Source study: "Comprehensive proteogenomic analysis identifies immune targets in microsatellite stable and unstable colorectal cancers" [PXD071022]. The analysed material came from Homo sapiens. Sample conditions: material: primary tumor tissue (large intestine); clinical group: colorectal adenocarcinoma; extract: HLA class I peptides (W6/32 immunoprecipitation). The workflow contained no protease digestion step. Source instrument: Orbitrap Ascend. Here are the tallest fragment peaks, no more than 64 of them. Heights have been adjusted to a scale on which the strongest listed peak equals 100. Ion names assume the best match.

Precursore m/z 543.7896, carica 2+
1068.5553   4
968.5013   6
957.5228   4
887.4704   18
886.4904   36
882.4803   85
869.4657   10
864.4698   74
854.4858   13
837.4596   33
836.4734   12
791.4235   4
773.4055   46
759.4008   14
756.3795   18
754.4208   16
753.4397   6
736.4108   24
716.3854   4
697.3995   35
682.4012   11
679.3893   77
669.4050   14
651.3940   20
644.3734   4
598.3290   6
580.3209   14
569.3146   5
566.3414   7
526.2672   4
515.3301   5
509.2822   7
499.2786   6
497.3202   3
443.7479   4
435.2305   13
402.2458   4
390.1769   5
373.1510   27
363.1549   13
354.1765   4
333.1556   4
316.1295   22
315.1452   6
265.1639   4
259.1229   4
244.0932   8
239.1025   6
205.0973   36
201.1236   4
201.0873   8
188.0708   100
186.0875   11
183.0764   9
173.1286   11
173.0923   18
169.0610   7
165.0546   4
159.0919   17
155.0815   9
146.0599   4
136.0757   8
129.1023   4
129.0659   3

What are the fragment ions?
205.0973 (y1), 333.1556 (y2), 390.1769 (y3), 716.3854 (y6), 773.4055 (y7), 886.4904 (y8), 443.7479 (y8(2+)), 957.5228 (y9), 201.0873 (b2), 598.3290 (b6), 697.3995 (b7), 754.4208 (b8), 882.4803 (b9), 315.1452 (y2-H2O), 316.1295 (y2-NH3), 373.1510 (y3-NH3), 756.3795 (y7-NH3), 869.4657 (y8-NH3), 435.2305 (y8-NH3(2+)), 183.0764 (b2-H2O), 509.2822 (b5-H2O), 580.3209 (b6-H2O), 679.3893 (b7-H2O), 736.4108 (b8-H2O), 864.4698 (b9-H2O), 173.0923 (a2), 669.4050 (a7), 854.4858 (a9), 186.0875 (internal GQ), 159.0919 (imm W)

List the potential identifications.
EALGRAVGQW - 0.99

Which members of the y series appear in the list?
y1, y2, y3, y6, y7, y8 and y9.